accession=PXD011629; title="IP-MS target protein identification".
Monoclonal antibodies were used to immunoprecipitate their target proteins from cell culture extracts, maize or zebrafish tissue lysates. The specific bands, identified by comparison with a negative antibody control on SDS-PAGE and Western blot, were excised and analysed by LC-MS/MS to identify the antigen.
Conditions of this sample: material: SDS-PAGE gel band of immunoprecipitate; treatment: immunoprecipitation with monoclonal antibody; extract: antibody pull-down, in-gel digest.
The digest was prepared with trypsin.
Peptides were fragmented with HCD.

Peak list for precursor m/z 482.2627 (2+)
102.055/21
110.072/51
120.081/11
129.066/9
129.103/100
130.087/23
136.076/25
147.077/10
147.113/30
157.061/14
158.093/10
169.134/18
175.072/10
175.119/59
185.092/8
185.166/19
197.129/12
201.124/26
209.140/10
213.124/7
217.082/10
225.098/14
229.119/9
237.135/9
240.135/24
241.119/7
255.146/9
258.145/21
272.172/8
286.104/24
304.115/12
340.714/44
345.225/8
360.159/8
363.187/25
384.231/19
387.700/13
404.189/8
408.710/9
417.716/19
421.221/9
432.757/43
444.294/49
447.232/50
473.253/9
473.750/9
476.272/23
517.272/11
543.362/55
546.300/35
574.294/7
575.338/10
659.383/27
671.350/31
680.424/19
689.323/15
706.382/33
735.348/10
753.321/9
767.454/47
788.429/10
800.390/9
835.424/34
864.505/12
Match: KEMVLSEK
Probability: 0.99
Competing matches: none
Mass error: +0.2 ppm | Explained intensity: 31% | Cleavages seen: 6 of 7 | Protein match: Dolichyl-diphosphooligosaccharide--protein glycosyltransferase subunit MAGT1 (MAGT1, Q9H0U3) | Precursor neutral mass: 962.511 Da | Order not fixed by the main ion series: S6-E7
Fragment assignments: 129.103 -> y(1)-H2O+; 835.424 -> y(7)+; 706.382 -> y(6)+; 671.350 -> b(6)-NH3+; 147.113 -> y(1)+; 363.187 -> y(3)+; 240.135 -> b(2)-H2O+; 476.272 -> y(4)+; 130.087 -> y(1)-NH3+; 102.055 -> imm(E); 258.145 -> b(2)+; 575.338 -> y(5)+; 800.390 -> b(7)-NH3+; 473.750 -> p-NH3++; 473.253 -> p-H2O++; 360.159 -> int(EMV); 241.119 -> b(2)-NH3+